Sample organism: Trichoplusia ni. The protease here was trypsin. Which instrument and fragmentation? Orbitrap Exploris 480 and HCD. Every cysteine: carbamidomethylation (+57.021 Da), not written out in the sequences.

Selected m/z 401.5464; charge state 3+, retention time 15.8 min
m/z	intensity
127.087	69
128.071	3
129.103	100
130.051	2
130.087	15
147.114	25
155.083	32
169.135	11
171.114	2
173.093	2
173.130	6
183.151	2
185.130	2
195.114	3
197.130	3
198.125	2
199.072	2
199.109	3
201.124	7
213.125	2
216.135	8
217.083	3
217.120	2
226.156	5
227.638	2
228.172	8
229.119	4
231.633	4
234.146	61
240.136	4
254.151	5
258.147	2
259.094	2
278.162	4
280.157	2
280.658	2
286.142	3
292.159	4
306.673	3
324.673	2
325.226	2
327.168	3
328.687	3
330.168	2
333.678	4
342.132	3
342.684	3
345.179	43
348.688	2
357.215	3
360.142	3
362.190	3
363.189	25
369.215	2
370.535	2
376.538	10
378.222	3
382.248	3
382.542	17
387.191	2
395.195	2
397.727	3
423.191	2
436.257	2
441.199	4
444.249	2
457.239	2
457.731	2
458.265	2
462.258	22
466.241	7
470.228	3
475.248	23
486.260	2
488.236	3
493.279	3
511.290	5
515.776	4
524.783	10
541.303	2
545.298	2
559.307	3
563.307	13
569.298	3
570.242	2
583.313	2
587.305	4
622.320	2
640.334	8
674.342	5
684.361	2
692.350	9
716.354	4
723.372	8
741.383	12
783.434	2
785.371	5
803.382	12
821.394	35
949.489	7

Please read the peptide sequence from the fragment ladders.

Converting the precursor at m/z 401.5464 (3+) to neutral mass gives 1201.617 Da.

Starting from water plus a proton (19.018), the y series reads from the C-terminus:
y1 147.114: +128.096 = K
y2 234.146: +87.032 = S
y3 363.189: +129.043 = E
y4 462.258: +99.069 = V
y5 563.307: +101.049 = T
y6 692.350: +129.043 = E
y7 821.394: +129.044 = E
y8 949.489: +128.095 = K
The whole peptide (MH+) lies 253.14 above the last y ion, matching maybe P + R; order not shown

Start at 1.007 (a proton) and follow the b series from the N-terminus:
b2 155.083: +154.076 = maybe G + P; order not shown
b3 254.151: +99.068 = V
b4 382.248: +128.097 = K
b5 511.290: +129.042 = E
b6 640.334: +129.044 = E
b7 741.383: +101.049 = T

Putting the steps together: [154.076 Da]VKEETVESK. This is not a full sequence.

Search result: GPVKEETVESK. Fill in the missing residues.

GP accounts for the 154.076 gap (calc. 154.074).
The peptide's calculated mass is 1201.619 Da.

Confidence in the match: near certain
Peaks accounted for: a2 at 127.087, y1-H2O at 129.103, y1-NH3 at 130.087, y1 at 147.114, b2 at 155.083, int PV-CO at 169.135, y3-H2O++ at 173.093, int TV-CO at 173.130, int PV at 197.130, int ES-H2O at 199.072, int TV at 201.124, y2-H2O at 216.135, int ES at 217.083, y2-NH3 at 217.120, a3 at 226.156, int VK at 228.172, int VE at 229.119, y4++ at 231.633, y2 at 234.146, int KE-H2O at 240.136, b3 at 254.151, int KE at 258.147, int EE at 259.094, int PVK at 325.226, int ETV at 330.168, int EET-H2O at 342.132, y3-H2O at 345.179, int VKE at 357.215, int EET at 360.142, b7-H2O++ at 362.190, y3 at 363.189, b4 at 382.248, y10+++ at 382.542, int KEE at 387.191, y4-H2O at 444.249, y4 at 462.258, y8-H2O++ at 466.241, y8++ at 475.248, int VKEE at 486.260, int KEET at 488.236, b5-H2O at 493.279, b5 at 511.290, y9-H2O++ at 515.776, y9++ at 524.783, y5-H2O at 545.298, y5 at 563.307, int PVKEE at 583.313, b6-H2O at 622.320, b6 at 640.334, y6-H2O at 674.342, int PVKEET at 684.361, y6 at 692.350, b7-H2O at 723.372, b7 at 741.383, y7-H2O at 803.382, y7 at 821.394, y8 at 949.489